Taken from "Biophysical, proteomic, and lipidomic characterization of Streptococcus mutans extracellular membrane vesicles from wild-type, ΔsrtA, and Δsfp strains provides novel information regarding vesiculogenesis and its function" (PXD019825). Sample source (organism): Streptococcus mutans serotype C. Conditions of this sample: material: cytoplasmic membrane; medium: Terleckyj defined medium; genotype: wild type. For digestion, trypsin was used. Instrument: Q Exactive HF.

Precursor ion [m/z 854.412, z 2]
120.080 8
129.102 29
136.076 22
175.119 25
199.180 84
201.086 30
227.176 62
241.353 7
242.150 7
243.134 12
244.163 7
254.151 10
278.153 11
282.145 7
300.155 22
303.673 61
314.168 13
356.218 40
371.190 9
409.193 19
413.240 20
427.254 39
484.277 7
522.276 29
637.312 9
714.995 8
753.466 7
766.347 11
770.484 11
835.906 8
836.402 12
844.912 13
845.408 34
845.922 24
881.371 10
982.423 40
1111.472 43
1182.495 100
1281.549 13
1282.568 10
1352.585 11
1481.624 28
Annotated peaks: y2 +MK 278.153; y3 +M 409.193; y4 +L 522.276; y5 +D 637.312; y6 +E 766.347; y7 +D 881.371; y8 +T 982.423; y9 +E 1111.472; y10 +A 1182.495; y11 +V 1281.549; y12 +A 1352.585; y13 +E 1481.624; b2 +LI 227.176; b3 +E 356.218; b4 +A 427.254; y1-H2O 129.102; a2 199.180; p-H2O^2 845.408; int(EA) 201.086; int(AVA) 242.150; int(IE) 243.134; int(EAV-H2O) 282.145; int(EAV) 300.155; int(IEA) 314.168; int(EAVA) 371.190; int(IEAV) 413.240
Potential peptides:
1. LIEAVAETDEDLMMK [99%]
Modifications: none
Molecular formula: C72H122N16O27S2
Bond coverage: 12 of 14
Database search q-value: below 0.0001
Source protein: Elongation factor G (fusA, Q8DVV4)
Protein's organism: Streptococcus mutans
Observed mass: 1706.809 Da